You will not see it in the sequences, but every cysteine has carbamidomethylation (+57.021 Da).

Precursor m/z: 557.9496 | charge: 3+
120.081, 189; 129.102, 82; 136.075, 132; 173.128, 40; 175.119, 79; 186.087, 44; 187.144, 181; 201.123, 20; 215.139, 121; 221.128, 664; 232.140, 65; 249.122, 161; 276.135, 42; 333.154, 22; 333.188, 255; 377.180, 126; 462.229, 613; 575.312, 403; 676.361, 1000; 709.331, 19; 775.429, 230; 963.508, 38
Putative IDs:
- TFQFGQSTVTLETGR, probability 0.99
Calculated mass: 1670.8264 Da | Explained intensity: 95% | Cleavages seen: 10 of 14 | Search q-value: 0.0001 | Species: Pseudomonas putida | Neutral mass: 1670.827 Da
Peak annotations:
120.081, 189 [Imm-F]; 129.102, 82 [n/a]; 136.075, 132 [n/a]; 173.128, 40 [int. TV-CO]; 175.119, 79 [y_1]; 186.087, 44 [int. GQ]; 187.144, 181 [int. TL-CO]; 201.123, 20 [int. TV]; 215.139, 121 [int. TL]; 221.128, 664 [a_2]; 232.140, 65 [y_2]; 249.122, 161 [b_2]; 276.135, 42 [int. FQ]; 333.154, 22 [int. QFG]; 333.188, 255 [y_3]; 377.180, 126 [b_3]; 462.229, 613 [y_4]; 575.312, 403 [y_5]; 676.361, 1000 [y_6]; 709.331, 19 [b_6]; 775.429, 230 [y_7]; 963.508, 38 [y_9]

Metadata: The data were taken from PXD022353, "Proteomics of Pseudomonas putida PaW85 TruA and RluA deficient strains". The sample was obtained from Pseudomonas putida KT2440. Digestion of the proteins employed trypsin. Instrument of acquisition: LTQ Orbitrap XL.